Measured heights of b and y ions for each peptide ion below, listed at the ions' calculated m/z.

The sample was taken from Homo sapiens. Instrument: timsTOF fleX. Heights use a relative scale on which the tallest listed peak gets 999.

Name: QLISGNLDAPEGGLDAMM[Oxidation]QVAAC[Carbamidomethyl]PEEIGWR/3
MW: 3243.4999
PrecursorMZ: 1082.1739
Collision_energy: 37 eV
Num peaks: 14
442.266 381 b4
523.740 577 y8++
531.304 639 y4
660.346 628 y5
726.414 443 b7
841.441 566 b8
886.442 721 y7
912.479 999 b9
1046.472 371 y8
1117.510 865 y9
1118.495 278 y20++
1138.574 113 b11
1167.022 309 y21++
1188.547 144 y10

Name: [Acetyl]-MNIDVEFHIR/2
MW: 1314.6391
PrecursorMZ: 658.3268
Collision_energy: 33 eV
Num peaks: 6
401.185 474 b3
516.212 730 b4
572.330 756 y4
701.373 320 y5
800.441 999 y6
915.468 410 y7

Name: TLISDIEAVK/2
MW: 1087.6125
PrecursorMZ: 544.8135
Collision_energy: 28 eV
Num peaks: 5
559.345 460 y5
643.366 452 b6
674.372 468 y6
761.404 230 y7
874.488 999 y8

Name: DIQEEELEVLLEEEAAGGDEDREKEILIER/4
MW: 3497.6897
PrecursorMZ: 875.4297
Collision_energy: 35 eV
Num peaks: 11
229.118 657 b2
357.177 630 b3
486.219 174 b4
615.262 174 b5
744.305 449 b6
801.410 590 y13++
829.921 670 y14++
857.389 550 b7
865.439 557 y15++
965.479 999 y17++
1198.584 389 b10

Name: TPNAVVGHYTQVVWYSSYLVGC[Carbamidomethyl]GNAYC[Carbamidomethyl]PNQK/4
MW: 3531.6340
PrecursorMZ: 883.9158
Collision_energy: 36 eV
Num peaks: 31
389.214 732 y3
483.256 360 b5
486.267 999 y4
520.762 440 b10++
584.791 465 b11++
634.325 602 b12++
634.761 323 y11++
639.346 360 b7
646.298 800 y5
683.859 379 b13++
684.295 658 y12++
740.837 484 y13++
776.405 527 b8
776.899 496 b14++
809.361 757 y6
858.431 515 b15++
880.398 379 y7
994.441 186 y8
1026.994 484 b18++
1051.463 168 y9
1083.536 434 b19++
1083.972 242 y18++
1133.071 515 b20++
1161.581 403 b21++
1168.575 223 b11
1211.493 242 y10
1241.597 428 b22++
1268.515 571 y11
1270.107 416 b23++
1362.647 478 b25++
1552.791 341 b14